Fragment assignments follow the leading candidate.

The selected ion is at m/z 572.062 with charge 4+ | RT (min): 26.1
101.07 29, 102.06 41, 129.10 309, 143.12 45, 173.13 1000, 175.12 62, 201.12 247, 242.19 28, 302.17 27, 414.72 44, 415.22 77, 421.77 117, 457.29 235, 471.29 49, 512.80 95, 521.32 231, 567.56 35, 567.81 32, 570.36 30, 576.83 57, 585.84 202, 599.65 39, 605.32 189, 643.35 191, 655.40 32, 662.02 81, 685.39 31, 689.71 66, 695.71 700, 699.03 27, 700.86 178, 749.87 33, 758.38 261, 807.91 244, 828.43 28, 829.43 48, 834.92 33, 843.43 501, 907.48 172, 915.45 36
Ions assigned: y1 (175.12) | y7^2 (421.77) | y8^2 (457.29) | y9^2 (521.32) | y10^2 (585.84) | y11^2 (643.35) | y12^2 (700.86) | y13^2 (758.38) | y14^2 (807.91) | y15^2 (843.43) | y16^2 (907.48) | y16^3 (605.32) | y18^3 (662.02) | y19^3 (695.71) | b2 (201.12) | b3 (302.17) | y5-17 (655.40) | y9-17^2 (512.80) | y10-18^2 (576.83) | y13-17^2 (749.87) | y15-17^2 (834.92) | a2 (173.13) | parent-18^4 (567.56) | parent-17^4 (567.81) | int IK (242.19) | immonium Q (101.07) | immonium E (102.06)
Best candidate: SLTGIKAVDDDEQAGIEIVRR, 0.99
PTMs: none
Formula: C96H165N29O35
Intensity explained: 86%
Backbone bonds with an ion: 13 of 20
Source protein: Chaperonin GroEL (groL, A0A4V0YRB5)
Position in protein: 425-445
Observed mass: 2284.219 Da

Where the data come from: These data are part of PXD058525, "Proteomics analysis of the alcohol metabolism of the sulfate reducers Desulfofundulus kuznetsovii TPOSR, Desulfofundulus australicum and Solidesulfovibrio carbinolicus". The sample: material: cells; genotype: wild type; treatment: electron donor: ethanol; dose: 20 mM; medium: sulfate basal medium with cobalt and vitamin B12; time: mid-exponential phase. The protease here was trypsin. Acquisition: HCD on Orbitrap Exploris 480.